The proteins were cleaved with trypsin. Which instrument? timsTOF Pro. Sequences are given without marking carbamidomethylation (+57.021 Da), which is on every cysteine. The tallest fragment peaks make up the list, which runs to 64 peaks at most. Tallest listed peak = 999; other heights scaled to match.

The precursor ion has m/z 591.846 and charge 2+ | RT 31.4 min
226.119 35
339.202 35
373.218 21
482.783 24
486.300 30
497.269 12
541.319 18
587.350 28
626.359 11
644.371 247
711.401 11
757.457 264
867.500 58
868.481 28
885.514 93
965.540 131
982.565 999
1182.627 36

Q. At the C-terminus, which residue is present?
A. Arginine (R)

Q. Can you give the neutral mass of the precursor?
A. 1181.677 Da; that is (m/z − 1.00728) times 2.

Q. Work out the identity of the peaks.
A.
y9 982.565
y7 757.457
y6 644.371
y9-17 965.540
y8 885.514
y8-18 867.500
int(PQ) 226.119
int(PQI) 339.202
y4 486.300
y8-17 868.481
y5 587.350
y9-18^2 482.783
y3 373.218
y10^2 541.319
int(PQIGT) 497.269
y6-18 626.359

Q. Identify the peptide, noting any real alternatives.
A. TVPQIGTITPR
P(correct): 0.99

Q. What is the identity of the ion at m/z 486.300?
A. The signal at m/z 486.300 corresponds to y4, namely the last 4 residues (ITPR), charge 1+.

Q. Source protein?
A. Type 2A encapsulin shell protein SrpI-like domain-containing protein (BKM63_22530, A0A1J7BM09), residues 25 to 35 (not unique: other genes encoding it, 1).

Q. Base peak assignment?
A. m/z 982.565 = y9; the last 9 residues (PQIGTITPR), charge 1+.